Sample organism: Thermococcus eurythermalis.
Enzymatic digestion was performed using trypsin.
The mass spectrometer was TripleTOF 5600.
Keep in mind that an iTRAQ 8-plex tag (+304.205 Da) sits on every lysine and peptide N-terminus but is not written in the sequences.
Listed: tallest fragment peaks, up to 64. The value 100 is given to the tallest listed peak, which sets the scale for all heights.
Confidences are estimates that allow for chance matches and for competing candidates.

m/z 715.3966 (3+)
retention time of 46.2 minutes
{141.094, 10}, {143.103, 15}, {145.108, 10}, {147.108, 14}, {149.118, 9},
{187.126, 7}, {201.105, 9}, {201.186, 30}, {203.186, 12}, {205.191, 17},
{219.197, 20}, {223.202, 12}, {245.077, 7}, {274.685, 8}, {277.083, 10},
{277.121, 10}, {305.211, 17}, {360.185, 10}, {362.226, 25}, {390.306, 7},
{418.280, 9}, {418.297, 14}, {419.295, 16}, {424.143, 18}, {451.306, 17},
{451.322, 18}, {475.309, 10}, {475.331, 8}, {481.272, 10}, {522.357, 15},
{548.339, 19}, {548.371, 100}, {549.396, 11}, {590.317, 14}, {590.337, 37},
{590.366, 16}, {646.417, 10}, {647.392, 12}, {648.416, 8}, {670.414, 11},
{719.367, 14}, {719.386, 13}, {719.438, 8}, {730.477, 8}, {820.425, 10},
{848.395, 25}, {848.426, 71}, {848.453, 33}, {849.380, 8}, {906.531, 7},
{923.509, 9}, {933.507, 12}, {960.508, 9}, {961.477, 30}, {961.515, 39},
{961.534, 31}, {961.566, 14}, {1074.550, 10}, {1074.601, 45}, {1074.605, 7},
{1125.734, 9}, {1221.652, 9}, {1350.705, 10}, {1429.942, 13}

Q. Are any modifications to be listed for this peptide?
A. Yes. Modification list: oxidation on M10.

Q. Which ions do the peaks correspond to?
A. 274.69 = y2++; 305.21 = cleaved tag; 362.23 = b1; 451.32 = y1; 475.31 = b2; 548.37 = y2; 590.34 = b3; 719.39 = b4; 730.48 = y4-CH4SO; 820.43 = a5; 848.43 = b5; 923.51 = y5; 933.51 = a6; 961.52 = b6; 1074.60 = b7; 1221.65 = b8; 1350.71 = b9

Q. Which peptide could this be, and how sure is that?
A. GIDEELLFEM[+15.9949]VPK
Estimated confidence: 0.99